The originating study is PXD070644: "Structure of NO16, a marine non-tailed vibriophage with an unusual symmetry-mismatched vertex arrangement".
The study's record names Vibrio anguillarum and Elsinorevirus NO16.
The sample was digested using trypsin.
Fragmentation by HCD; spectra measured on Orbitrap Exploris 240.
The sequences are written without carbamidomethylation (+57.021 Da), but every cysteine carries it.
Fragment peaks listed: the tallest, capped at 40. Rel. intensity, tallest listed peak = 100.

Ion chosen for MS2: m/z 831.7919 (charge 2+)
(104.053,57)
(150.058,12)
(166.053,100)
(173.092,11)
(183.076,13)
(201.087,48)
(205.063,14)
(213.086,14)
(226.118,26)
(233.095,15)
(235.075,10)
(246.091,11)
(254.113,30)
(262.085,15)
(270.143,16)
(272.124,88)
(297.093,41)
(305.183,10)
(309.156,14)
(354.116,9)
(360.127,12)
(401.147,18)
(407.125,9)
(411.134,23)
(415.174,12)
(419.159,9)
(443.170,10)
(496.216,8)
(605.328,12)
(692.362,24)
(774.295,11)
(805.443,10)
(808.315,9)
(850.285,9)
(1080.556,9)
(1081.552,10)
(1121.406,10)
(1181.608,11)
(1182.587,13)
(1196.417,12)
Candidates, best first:
1) EAAM(+15.99)PDMGGMGGMGGMM(+15.99): 75%
2) EAAM(+15.99)PDMGGMGGMGGM(+15.99)M: 20%
The fragments leave the site open.
From protein: Chaperonin GroEL (groL, A0ABD4KMS5) | Protein positions: 528-544 | Observed mass: 1661.569 Da
Identified fragments for the leading candidate: 104.053 [imm M] | 166.053 [y(1)] | 173.092 [a(2)] | 183.076 [b(2)-H2O] | 201.087 [b(2)] | 213.086 [int. PD] | 233.095 [y(2)-CH4SO] | 246.091 [int. MGG] | 254.113 [b(3)-H2O] | 272.124 [b(3)] | 297.093 [y(2)] | 354.116 [y(3)] | 401.147 [b(4)-H2O] | 411.134 [y(4)] | 419.159 [b(4)] | 1121.406 [b(12)]